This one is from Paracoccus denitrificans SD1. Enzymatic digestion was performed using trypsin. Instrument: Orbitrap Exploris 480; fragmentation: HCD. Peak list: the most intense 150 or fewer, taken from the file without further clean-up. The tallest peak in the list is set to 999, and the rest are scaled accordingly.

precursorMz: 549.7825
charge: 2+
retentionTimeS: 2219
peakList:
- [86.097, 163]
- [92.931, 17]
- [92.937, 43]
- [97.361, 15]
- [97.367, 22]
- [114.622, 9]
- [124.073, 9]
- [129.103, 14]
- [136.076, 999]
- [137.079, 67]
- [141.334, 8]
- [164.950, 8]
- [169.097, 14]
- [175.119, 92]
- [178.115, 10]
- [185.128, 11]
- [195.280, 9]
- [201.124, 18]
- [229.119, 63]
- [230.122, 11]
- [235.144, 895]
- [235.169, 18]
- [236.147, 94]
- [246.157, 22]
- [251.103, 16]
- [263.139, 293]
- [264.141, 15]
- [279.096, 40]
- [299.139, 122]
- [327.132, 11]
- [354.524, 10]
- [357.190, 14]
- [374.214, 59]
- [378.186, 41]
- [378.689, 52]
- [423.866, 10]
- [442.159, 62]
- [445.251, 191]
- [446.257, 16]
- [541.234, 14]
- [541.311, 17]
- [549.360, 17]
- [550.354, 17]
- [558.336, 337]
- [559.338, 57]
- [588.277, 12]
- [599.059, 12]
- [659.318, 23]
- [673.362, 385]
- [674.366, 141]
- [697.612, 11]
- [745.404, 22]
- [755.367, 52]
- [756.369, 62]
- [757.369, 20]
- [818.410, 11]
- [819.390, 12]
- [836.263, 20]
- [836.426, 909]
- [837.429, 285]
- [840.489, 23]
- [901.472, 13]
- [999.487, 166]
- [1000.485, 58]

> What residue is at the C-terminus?
R = arginine.

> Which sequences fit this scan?
VYYDLAQAR, probability 99%

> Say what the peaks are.
y1 175.119, y2 246.157, y3 374.214, y4 445.251, y5 558.336, y6 673.362, y7 836.426, y8 999.487, b2 263.139, b4 541.234, y3-17 357.190, y5-17 541.311, y7-18 818.410, a2 235.144, internal LA 185.128, internal DL-28 201.124, internal DL 229.119, internal YD-28 251.103, internal YD 279.096, internal YY-28 299.139, internal YY 327.132, internal YYD 442.159, imm(L/I) 86.097, imm(Y) 136.076, imm(Y) iso1 137.079, internal DL iso1 230.122, a2 iso1 236.147, b2 iso1 264.141, y4 iso1 446.257, y5 iso1 559.338, y6 iso1 674.366, y7 iso1 837.429, y8 iso1 1000.485